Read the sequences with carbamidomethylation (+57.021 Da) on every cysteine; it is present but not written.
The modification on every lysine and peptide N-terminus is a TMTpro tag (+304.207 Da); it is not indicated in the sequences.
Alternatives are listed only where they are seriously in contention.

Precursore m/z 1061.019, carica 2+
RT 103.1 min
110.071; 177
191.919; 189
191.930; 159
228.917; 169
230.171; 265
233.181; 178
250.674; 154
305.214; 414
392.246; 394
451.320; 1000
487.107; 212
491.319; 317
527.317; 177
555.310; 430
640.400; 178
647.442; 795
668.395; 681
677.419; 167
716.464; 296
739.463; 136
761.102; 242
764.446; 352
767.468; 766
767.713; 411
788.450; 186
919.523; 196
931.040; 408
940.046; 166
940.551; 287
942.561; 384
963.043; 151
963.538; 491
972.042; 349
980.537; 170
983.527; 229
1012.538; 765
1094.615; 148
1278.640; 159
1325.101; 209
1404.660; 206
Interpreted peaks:
451.320  y1+
647.442  y3+
767.468  b4+
668.395  b3+
555.310  b2+
305.214  intact tag
392.246  b1+
942.561  y6-H3PO4+
716.464  y4-H3PO4+
983.527  b6-H3PO4+
640.400  a3+
527.317  a2+
Candidate: SYIVM[+15.9949]S[+79.9663]PES[+79.9663]PVK
Probability: 0.99
Competing matches: none in contention
Elemental formula: C76[13C]14H149N15[15N]4O32P2S
Bond coverage: 6 of 11
Protein: Zinc finger and BTB domain-containing protein 44 (Zbtb44, Q8R0A2)
Position in protein: 186-197
Organism: Mus musculus
Precursor neutral mass: 2120.023 Da
Residues the ladder does not order: M5-S9, P10-V11

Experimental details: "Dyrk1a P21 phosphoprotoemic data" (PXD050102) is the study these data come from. Species: Mus musculus. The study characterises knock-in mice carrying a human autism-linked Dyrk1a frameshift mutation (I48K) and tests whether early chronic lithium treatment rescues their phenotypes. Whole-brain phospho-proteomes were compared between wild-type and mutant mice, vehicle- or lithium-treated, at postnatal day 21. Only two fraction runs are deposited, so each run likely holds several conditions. Sample conditions: material: whole brain; time: postnatal day 21; extract: phosphopeptide immunoaffinity enrichment. Peptides were produced with trypsin as the protease. Acquired on Orbitrap Fusion with HCD.